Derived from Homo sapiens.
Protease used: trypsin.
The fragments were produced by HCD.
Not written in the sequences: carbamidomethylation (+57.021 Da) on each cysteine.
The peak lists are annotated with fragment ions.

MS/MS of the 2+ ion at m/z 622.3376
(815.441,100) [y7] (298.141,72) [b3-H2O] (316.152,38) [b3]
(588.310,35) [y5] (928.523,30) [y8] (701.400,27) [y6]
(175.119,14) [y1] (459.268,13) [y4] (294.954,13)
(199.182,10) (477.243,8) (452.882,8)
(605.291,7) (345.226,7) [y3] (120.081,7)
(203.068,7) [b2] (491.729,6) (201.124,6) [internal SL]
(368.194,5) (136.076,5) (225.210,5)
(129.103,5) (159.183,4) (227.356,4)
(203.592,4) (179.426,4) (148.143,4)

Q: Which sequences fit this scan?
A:
1. DSLINLQ[Deamidated]NGIR, 85%
2. DSLINLQN[Deamidated]GIR, 15%
The doubt is over which residue is modified.

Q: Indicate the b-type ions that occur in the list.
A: b2 and b3.